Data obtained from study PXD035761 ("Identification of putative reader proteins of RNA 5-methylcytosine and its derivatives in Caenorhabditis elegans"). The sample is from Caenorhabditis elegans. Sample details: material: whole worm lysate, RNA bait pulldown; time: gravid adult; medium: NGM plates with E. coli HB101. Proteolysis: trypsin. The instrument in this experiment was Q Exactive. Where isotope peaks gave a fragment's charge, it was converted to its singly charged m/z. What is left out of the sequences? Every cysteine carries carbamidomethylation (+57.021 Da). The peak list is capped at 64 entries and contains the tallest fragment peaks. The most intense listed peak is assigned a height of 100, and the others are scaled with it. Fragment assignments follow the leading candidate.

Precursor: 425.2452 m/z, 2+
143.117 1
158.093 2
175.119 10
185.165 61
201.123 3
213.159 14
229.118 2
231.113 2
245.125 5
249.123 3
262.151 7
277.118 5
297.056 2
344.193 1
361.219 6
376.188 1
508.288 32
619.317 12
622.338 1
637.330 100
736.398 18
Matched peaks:
- y1, 175.12
- y2, 262.15
- y3, 361.22
- y4, 508.29
- y5, 637.33
- y6, 736.40
- b2, 213.16
- y1-NH3, 158.09
- y2-NH3, 245.13
- y3-NH3, 344.19
- y5-H2O, 619.32
- a2, 185.17
- int(VE-CO), 201.12
- int(VE), 229.12
- int(EF-CO), 249.12
- int(EF), 277.12
- int(VEF), 376.19
Top candidate: LVEFVSR (near certain, 99%)
Calculated mass: 848.4756 Da
Precursor error: +0.3 ppm
Intensity explained: 98%
Protein: 1-phosphatidylinositol-5-phosphate 4-kinase (ppk-2, Q9BL73)